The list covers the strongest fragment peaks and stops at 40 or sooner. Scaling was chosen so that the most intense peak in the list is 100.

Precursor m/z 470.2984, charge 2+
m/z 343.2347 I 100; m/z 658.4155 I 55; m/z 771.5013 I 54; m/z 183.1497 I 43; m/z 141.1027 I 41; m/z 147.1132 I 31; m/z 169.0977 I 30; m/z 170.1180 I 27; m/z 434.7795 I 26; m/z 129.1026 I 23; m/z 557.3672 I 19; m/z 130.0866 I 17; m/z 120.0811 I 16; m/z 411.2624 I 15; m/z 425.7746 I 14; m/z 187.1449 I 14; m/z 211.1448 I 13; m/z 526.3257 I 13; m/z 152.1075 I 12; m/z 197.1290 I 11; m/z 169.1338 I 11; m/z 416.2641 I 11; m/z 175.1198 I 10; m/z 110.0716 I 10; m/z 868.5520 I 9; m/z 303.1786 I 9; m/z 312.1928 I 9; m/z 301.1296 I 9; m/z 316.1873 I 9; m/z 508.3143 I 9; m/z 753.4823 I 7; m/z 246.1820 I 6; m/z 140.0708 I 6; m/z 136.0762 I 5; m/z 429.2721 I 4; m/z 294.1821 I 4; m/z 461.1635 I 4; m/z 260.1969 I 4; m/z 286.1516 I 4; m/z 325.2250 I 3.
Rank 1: APLTK(+86.04)PVK (90%)
Modified residues: hydroxyisobutyrylation on K5
Calculated mass: 938.5801 Da
Mass error: +2.3 ppm
Share of listed intensity explained: 79%
Bonds covered: 7 of 7
Observed mass: 938.582 Da
Order not shown by the fragments: none
Assigned peaks:
  343.2347 y3
  658.4155 y5
  771.5013 y6
  183.1497 int. PL-CO
  141.1027 a2
  147.1132 y1
  169.0977 b2
  434.7795 y7^2
  129.1026 y1-H2O
  557.3672 y4
  130.0866 y1-NH3
  411.2624 int. K(+86.04)PV
  425.7746 y7-H2O^2
  211.1448 int. PL
  526.3257 int. PLTK(+86.04)
  197.1290 int. PV
  169.1338 int. PV-CO
  868.5520 y7
  312.1928 int. K(+86.04)P
  316.1873 int. TK(+86.04)
  753.4823 y6-H2O
  246.1820 y2
  429.2721 int. LTK(+86.04)
  325.2250 y3-H2O

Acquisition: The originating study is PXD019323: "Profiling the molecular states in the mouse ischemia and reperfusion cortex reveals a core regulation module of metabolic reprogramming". Source species: Mus musculus. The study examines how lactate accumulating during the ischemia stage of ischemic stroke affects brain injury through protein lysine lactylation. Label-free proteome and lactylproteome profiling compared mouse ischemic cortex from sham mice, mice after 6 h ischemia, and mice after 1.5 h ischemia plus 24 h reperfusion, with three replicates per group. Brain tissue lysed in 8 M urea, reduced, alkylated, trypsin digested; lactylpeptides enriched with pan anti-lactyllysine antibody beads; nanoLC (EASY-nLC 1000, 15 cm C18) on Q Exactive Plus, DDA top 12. Proteins were cut into peptides with trypsin. MS2 spectra: HCD, acquired on Q Exactive Plus.